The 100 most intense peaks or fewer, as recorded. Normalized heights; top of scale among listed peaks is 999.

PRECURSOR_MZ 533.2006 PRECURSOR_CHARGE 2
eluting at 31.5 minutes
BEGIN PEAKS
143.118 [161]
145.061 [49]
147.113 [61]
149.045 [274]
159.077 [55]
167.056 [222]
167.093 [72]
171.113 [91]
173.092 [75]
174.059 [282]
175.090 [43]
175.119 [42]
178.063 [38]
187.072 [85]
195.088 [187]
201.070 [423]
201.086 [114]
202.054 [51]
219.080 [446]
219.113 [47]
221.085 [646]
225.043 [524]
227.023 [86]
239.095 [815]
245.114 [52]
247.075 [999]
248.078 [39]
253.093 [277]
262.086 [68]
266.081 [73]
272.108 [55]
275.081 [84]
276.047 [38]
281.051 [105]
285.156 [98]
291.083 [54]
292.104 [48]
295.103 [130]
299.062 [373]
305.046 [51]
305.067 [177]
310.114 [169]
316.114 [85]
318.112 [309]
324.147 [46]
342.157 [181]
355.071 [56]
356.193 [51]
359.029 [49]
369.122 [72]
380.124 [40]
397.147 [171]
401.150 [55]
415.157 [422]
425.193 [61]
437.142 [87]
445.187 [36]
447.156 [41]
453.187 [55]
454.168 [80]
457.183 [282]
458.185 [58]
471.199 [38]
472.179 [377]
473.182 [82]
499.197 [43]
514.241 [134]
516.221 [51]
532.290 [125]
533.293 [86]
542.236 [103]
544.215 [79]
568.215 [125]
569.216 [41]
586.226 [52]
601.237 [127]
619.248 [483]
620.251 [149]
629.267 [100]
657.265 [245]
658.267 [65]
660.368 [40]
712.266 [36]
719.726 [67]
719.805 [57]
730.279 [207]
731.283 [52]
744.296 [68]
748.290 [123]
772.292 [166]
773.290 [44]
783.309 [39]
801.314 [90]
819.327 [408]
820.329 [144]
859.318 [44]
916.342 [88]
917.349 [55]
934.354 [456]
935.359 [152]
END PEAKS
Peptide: MDAEFGHDSG
Estimated confidence: high
Cleavages seen: 6 of 9; From protein: Amyloid-beta precursor protein (App, P12023); Species: Mus musculus; Specificity: one end was not made by the enzyme; Order taken from the database: H7-G10
Labelled peaks:
145.06 → y(2)-H2O
219.08 → a(2)
247.08 → b(2)
248.08 → b(2) isotope
310.11 → internal GHD
316.11 → internal DAE
318.11 → b(3)
342.16 → internal FGH
397.15 → y(4)-H2O
415.16 → y(4)
447.16 → b(4)
454.17 → y(5)-H2O
457.18 → internal FGHD
458.19 → internal FGHD isotope
471.20 → internal EFGH
472.18 → y(5)
473.18 → y(5) isotope
601.24 → y(6)-H2O
619.25 → y(6)
620.25 → y(6) isotope
730.28 → y(7)-H2O
731.28 → y(7)-H2O isotope
748.29 → y(7)
801.31 → y(8)-H2O
819.33 → y(8)
820.33 → y(8) isotope
916.34 → y(9)-H2O
917.35 → y(9)-H2O isotope
934.35 → y(9)
935.36 → y(9) isotope

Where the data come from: The origin of the sample is Mus musculus. Enzyme: trypsin. Fragmentation was carried out by HCD, with Q Exactive HF as the instrument.